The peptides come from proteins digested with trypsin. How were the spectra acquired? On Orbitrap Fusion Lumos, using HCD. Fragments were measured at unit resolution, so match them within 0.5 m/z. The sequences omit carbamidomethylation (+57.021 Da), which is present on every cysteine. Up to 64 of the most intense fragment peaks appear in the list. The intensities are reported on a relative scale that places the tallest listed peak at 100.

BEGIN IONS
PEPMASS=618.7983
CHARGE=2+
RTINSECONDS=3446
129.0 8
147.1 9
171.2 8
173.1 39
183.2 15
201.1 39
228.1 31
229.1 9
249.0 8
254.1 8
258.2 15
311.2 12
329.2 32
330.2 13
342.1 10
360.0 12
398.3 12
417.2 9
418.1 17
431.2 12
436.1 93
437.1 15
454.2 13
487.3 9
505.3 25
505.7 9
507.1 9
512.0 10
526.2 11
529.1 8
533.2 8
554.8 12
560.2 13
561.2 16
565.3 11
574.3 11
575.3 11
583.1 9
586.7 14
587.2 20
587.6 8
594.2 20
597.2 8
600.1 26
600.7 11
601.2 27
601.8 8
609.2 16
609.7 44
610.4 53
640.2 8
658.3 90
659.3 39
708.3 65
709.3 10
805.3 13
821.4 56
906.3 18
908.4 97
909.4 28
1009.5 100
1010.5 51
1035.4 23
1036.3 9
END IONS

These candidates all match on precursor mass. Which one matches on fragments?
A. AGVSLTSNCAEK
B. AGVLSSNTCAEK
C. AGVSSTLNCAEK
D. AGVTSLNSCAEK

D

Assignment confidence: very strong
Annotated peaks: 129.0 b2 | 147.1 y1 | 228.1 b3 | 258.2 y2-H2O | 311.2 b4-H2O | 329.2 b4 | 398.3 b5-H2O | 505.3 y9++ | 507.1 y4 | 554.8 y10++ | 594.2 y5 | 609.7 prec-H2O++ | 708.3 y6 | 709.3 y6 iso1 | 821.4 y7 | 908.4 y8 | 909.4 y8 iso1 | 1009.5 y9 | 1010.5 y9 iso1